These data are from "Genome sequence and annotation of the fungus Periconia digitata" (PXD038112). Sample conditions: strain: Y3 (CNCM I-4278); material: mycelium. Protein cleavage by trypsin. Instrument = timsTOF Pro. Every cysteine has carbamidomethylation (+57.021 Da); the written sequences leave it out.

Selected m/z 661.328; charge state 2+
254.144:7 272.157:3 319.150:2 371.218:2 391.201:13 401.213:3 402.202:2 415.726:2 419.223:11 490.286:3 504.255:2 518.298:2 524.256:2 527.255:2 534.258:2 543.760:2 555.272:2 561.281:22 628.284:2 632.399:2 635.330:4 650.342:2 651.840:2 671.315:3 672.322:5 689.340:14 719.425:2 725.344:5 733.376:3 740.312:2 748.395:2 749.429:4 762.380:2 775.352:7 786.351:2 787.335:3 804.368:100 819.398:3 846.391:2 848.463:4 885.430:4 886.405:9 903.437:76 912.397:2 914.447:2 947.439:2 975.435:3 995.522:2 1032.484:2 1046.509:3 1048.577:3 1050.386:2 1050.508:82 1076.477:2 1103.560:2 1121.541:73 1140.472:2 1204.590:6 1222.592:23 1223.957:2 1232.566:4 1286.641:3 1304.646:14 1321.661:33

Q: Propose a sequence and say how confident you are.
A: VTAFVDQGLDEK, 0.99

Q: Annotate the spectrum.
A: b3-H2O at 254.144; b3 at 272.157; b4-H2O at 401.213; b4 at 419.223; y4 at 504.255; b5 at 518.298; y5 at 561.281; y6-NH3 at 672.322; y6 at 689.340; y7-H2O at 786.351; y7-NH3 at 787.335; y7 at 804.368; y8-H2O at 885.430; y8-NH3 at 886.405; y8 at 903.437; b9-NH3 at 914.447; y9-H2O at 1032.484; b10 at 1046.509; y9 at 1050.508; y10 at 1121.541; y11-H2O at 1204.590; y11 at 1222.592; p at 1321.661

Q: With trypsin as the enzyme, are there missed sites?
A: There are none.

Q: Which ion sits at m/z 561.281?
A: The peak at m/z 561.281 is the ion y5, which here means the last 5 residues (GLDEK), charge 1+.